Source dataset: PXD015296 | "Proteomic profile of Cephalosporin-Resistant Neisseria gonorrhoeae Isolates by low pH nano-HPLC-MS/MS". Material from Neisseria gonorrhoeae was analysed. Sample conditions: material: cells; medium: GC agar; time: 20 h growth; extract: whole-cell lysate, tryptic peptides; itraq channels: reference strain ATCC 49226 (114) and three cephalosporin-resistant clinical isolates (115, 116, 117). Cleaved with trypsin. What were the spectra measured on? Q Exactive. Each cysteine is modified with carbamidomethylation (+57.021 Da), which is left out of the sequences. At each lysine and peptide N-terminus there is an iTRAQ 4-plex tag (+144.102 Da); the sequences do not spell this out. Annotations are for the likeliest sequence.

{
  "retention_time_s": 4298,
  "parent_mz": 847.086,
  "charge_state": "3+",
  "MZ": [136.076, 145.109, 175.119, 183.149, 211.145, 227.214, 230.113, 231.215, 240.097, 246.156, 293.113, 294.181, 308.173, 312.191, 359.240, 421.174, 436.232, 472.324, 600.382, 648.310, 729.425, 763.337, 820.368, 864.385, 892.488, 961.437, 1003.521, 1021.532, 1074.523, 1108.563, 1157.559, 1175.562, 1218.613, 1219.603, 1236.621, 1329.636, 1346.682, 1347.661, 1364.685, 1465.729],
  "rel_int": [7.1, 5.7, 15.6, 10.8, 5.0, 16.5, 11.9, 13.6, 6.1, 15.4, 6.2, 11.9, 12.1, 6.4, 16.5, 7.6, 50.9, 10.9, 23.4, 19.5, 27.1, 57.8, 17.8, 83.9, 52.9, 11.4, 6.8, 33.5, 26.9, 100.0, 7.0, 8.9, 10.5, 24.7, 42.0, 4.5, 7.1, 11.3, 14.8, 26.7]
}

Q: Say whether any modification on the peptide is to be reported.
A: No modifications to list.

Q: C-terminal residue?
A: Arginine (R)

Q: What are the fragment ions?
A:
175.12  y1 +R
246.16  y2 +A
359.24  y3 +I
472.32  y4 +I
600.38  y5 +Q
729.43  y6 +E
892.49  y7 +Y
1021.53  y8 +E
1108.56  y9 +S
1236.62  y10 +Q
1364.69  y11 +Q
1465.73  y12 +T
308.17  b1 +Y
436.23  b2 +Q
648.31  b4 +PD
763.34  b5 +D
864.39  b6 +T
961.44  b7 +P
1074.52  b8 +I
1175.56  b9 +T
1003.52  y8-H2O
1218.61  y10-H2O
1219.60  y10-NH3
1347.66  y11-NH3
1157.56  b9-H2O
183.15  int. PI-CO
211.15  int. PI
230.11  int. TQ
293.11  int. EY
294.18  int. TPI-H2O
312.19  int. TPI
421.17  int. YEQ
136.08  Y immonium
145.11  whole tag

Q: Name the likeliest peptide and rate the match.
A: YQPDDTPITQQSEYEQIIAR (99%)

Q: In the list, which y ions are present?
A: y1, y2, y3, y4, y5, y6, y7, y8, y9, y10, y11 and y12.